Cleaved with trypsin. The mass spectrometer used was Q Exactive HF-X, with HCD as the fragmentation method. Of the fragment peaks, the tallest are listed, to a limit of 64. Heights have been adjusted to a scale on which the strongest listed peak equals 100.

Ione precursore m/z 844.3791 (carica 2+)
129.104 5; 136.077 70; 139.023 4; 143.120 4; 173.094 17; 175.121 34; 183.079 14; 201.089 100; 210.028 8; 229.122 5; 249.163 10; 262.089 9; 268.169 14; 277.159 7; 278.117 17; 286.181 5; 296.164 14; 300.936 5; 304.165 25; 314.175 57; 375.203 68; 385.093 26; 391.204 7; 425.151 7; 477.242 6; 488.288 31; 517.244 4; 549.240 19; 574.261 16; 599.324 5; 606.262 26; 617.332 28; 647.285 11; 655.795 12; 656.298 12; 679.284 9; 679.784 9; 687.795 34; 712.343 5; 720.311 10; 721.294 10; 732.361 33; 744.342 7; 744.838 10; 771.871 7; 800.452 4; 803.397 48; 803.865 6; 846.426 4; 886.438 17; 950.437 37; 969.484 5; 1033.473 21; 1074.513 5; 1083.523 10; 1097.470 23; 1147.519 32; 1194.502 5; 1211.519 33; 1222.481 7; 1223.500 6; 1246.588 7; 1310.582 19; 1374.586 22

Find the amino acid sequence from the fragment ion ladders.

The precursor ion (m/z 844.3791, charge 2+) has a neutral mass of 1686.744 Da.

y ions in order from the C-terminus, measured from water plus a proton (19.018):
y1 175.121: +156.103 = R
y2 304.165: +129.044 = E
y3 375.203: +71.038 = A
y4 488.288: +113.085 = L/I
y5 617.332: +129.044 = E
y6 732.361: +115.029 = D
y7 803.397: +71.036 = A
y8 950.437: +147.040 = M(+15.99)
y9 1097.470: +147.033 = M(+15.99)
y10 1211.519: +114.049 = N
y11 1374.586: +163.067 = Y
What is left from the last y ion to MH+: 313.16 = an unresolved gap

Reading the b ions from the N-terminus, with a proton (1.007) as the start:
b2 201.089: +200.082 = a gap that may be A + E, or C + P (this step gives no order)
b3 314.175: +113.086 = L/I
b4 477.242: +163.067 = Y

Partial sequence: (200.082 Da)LYNM[Oxidation]M[Oxidation]ADELAER. Each L may be isoleucine.

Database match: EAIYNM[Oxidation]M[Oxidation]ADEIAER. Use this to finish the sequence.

200.082 = EA (calculated 200.080)
Whole peptide: calculated 1686.723 Da, measured 1686.744.

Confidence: 0.99
Matched peaks: 201.09 is b2, 136.08 is immonium Y, 375.20 is y3, 314.18 is b3, 803.40 is y7, 950.44 is y8, 175.12 is y1, 687.80 is y11(2+), 1211.52 is y10, 732.36 is y6, 1147.52 is y10-CH4SO, 488.29 is y4, 617.33 is y5, 606.26 is y10(2+), 304.17 is y2, 1097.47 is y9, 1374.59 is y11, 1033.47 is y9-CH4SO, 549.24 is y9(2+), 1310.58 is y11-CH4SO, 278.12 is int. YN, 173.09 is a2, 886.44 is y8-CH4SO, 574.26 is b5-NH3, 296.16 is b3-H2O, 183.08 is b2-H2O, 656.30 is y11-CH4SO(2+) M+1, 655.80 is y11-CH4SO(2+), 249.16 is int. IY-CO, 721.29 is b6-NH3, 720.31 is b6-H2O, 744.84 is y12(2+) M+1, 679.78 is y11-NH3(2+) M+1, 679.28 is y11-NH3(2+), 262.09 is int. NM[Oxidation], 744.34 is y12(2+), 425.15 is int. YNM[Oxidation], 391.20 is int. IYN, 277.16 is int. IY, 477.24 is b4, 599.32 is y5-H2O, 286.18 is a3, 712.34 is y12-CH4SO(2+), 517.24 is y9-CH4SO(2+)